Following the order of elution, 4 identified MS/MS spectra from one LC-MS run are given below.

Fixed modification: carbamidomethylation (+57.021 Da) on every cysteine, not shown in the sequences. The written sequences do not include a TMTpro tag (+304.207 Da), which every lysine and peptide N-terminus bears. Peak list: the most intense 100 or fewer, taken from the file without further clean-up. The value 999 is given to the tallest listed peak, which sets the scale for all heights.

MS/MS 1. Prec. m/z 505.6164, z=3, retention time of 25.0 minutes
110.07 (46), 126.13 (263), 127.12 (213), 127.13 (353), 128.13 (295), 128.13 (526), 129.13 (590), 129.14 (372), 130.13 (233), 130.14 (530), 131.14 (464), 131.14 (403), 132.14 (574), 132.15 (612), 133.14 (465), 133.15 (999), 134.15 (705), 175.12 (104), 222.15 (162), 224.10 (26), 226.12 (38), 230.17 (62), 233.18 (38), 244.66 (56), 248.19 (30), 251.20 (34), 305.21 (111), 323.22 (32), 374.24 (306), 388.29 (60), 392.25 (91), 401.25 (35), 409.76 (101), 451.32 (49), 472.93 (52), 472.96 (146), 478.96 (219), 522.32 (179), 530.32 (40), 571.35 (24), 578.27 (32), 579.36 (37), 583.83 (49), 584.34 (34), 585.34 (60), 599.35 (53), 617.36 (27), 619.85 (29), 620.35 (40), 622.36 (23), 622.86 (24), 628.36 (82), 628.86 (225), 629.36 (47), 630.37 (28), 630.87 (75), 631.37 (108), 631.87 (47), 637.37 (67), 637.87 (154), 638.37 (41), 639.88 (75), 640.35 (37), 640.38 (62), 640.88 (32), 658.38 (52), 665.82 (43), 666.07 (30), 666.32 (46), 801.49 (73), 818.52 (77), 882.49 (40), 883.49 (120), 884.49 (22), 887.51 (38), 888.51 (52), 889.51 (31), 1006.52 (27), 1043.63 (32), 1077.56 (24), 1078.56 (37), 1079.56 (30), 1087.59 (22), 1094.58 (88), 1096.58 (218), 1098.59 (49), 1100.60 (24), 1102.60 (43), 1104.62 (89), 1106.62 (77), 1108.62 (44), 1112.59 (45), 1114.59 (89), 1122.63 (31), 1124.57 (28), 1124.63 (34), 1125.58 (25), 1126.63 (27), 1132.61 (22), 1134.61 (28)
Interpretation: S[Phospho]PQPNKR
Est. probability: 0.98
Annotation:
126.13,tag reporter
127.12,tag reporter
127.13,tag reporter
128.13,tag reporter
128.13,tag reporter
129.13,tag reporter
129.14,tag reporter
130.13,tag reporter
130.14,tag reporter
131.14,tag reporter
131.14,tag reporter
132.14,tag reporter
132.15,tag reporter
133.14,tag reporter
133.15,tag reporter
134.15,tag reporter
175.12,y1
305.21,intact tag
401.25,y4-NH3++
409.76,y4++
472.96,p-H3PO4+++
522.32,y6++
599.35,b3-H3PO4
801.49,y4-NH3
818.52,y4
1043.63,y6

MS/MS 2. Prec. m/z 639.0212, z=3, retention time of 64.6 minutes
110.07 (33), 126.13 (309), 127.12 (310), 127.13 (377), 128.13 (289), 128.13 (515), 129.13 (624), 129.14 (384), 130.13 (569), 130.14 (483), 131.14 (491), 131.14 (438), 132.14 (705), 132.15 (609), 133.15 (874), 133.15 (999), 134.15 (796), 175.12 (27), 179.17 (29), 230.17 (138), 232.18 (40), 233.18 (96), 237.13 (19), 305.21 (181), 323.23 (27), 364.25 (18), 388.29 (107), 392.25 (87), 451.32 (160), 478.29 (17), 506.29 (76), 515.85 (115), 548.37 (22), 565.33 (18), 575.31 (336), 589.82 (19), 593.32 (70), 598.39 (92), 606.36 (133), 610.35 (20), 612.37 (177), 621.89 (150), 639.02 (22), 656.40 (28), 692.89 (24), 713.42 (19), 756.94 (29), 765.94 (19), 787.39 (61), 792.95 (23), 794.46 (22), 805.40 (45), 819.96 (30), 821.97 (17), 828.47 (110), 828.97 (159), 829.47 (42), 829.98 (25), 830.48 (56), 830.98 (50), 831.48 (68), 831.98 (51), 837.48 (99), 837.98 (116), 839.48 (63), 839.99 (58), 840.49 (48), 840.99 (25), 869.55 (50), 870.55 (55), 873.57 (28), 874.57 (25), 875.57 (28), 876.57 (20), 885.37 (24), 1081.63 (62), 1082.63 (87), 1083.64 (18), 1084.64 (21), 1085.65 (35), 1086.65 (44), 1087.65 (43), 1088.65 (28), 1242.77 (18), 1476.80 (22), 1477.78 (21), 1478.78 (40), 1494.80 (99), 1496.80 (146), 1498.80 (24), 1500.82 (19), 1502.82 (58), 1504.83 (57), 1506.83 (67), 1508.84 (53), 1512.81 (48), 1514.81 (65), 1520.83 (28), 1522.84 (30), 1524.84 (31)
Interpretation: SNS[Phospho]PDKFK
Est. probability: 0.99
Annotation:
126.13,tag reporter
127.12,tag reporter
127.13,tag reporter
128.13,tag reporter
128.13,tag reporter
129.13,tag reporter
129.14,tag reporter
130.13,tag reporter
130.14,tag reporter
131.14,tag reporter
131.14,tag reporter
132.14,tag reporter
132.15,tag reporter
133.15,tag reporter
133.15,tag reporter
134.15,tag reporter
305.21,intact tag
364.25,a1
392.25,b1
451.32,y1
478.29,a2
506.29,b2
515.85,y3++
575.31,b3-H3PO4
598.39,y2
606.36,p-H3PO4+++
610.35,b6-H3PO4++
621.89,y5++
639.02,p+++
656.40,y6-H3PO4++
713.42,y7-H3PO4++
787.39,b5-H3PO4
885.37,b5
1242.77,y5

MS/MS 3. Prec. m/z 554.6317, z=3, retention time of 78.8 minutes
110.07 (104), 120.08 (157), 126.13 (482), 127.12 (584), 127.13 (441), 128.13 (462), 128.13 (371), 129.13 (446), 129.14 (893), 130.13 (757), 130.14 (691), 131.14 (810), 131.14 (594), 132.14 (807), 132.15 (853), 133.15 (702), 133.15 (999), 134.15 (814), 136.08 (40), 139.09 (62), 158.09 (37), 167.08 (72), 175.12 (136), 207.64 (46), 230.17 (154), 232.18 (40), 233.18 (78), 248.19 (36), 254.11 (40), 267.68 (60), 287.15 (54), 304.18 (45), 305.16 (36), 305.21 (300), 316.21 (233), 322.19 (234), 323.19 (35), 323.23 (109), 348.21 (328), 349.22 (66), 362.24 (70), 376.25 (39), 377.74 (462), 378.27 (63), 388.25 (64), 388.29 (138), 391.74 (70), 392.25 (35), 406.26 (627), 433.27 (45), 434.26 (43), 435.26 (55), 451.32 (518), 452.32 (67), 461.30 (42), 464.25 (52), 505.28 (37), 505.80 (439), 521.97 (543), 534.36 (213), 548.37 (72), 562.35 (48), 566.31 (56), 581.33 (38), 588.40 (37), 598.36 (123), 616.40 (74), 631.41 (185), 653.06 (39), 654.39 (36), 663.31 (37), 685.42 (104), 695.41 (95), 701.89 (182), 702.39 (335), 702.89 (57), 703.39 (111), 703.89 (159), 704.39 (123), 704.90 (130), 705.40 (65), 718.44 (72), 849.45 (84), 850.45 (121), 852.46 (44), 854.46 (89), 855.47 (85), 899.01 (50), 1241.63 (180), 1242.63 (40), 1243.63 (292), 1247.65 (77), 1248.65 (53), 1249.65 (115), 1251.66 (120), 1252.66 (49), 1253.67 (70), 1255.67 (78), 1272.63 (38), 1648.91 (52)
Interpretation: TPLS[Phospho]PSPM[Oxidation]K
Est. probability: 0.99
Annotation:
126.13,tag reporter
127.12,tag reporter
127.13,tag reporter
128.13,tag reporter
128.13,tag reporter
129.13,tag reporter
129.14,tag reporter
130.13,tag reporter
130.14,tag reporter
131.14,tag reporter
131.14,tag reporter
132.14,tag reporter
132.15,tag reporter
133.15,tag reporter
133.15,tag reporter
134.15,tag reporter
305.21,intact tag
316.21,y3-CH4SO++
348.21,y3++
378.27,a1
406.26,b1
451.32,y1
452.32,y1 isotope
521.97,p-H3PO4+++
534.36,y2-CH4SO
581.33,y2-NH3
588.40,a3
598.36,y2
616.40,b3
631.41,y3-CH4SO
685.42,b4-H3PO4
695.41,y3
718.44,y4-CH4SO

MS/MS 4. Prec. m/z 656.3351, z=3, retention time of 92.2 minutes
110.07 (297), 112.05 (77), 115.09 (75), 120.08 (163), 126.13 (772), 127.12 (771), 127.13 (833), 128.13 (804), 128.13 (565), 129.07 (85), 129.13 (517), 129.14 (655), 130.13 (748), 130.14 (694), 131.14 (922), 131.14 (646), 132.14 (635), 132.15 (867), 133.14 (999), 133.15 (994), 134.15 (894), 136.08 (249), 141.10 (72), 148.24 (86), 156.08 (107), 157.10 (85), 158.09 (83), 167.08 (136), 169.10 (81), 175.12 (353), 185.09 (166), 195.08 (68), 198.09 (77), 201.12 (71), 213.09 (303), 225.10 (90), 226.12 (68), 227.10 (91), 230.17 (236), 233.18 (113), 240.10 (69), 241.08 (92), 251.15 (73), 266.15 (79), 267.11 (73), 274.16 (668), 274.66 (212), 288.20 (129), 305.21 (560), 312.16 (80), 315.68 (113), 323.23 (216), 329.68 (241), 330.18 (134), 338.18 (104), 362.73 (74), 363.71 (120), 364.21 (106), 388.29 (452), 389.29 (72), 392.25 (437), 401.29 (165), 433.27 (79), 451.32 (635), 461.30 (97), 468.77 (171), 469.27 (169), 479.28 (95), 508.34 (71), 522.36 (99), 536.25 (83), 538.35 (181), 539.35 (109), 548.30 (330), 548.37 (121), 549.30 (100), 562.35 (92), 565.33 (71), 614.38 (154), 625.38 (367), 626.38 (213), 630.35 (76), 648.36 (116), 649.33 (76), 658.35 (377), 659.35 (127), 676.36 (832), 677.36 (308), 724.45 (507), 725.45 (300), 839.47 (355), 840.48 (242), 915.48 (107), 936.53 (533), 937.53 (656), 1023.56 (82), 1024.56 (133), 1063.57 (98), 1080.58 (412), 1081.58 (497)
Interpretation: SSS[Phospho]QLGSPDVSHLIR
Est. probability: 0.95
Annotation:
110.07,H immonium
126.13,tag reporter
127.12,tag reporter
127.13,tag reporter
128.13,tag reporter
128.13,tag reporter
129.13,tag reporter
129.14,tag reporter
130.13,tag reporter
130.14,tag reporter
131.14,tag reporter
131.14,tag reporter
132.14,tag reporter
132.15,tag reporter
133.14,tag reporter
133.15,tag reporter
134.15,tag reporter
158.09,y1-NH3
175.12,y1
288.20,y2
305.21,intact tag
312.16,int. PDV
338.18,int. SHL
362.73,y6++
392.25,b1
401.29,y3
468.77,y8++
469.27,y8++ isotope
479.28,b2
536.25,int. PDVSH
538.35,y4
539.35,y4 isotope
548.30,b3-H3PO4
549.30,b3-H3PO4 isotope
625.38,y5
626.38,y5 isotope
649.33,int. PDVSHL
676.36,b4-H3PO4
677.36,b4-H3PO4 isotope
724.45,y6
725.45,y6 isotope
839.47,y7
840.48,y7 isotope
936.53,y8
1023.56,y9
1080.58,y10
1081.58,y10 isotope

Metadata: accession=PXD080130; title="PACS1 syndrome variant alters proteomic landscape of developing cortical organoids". The biological source of the sample is Homo sapiens. Experimental condition: material: cortical organoids. The protease here was trypsin. Instrument and fragmentation method: Orbitrap Fusion Lumos, HCD.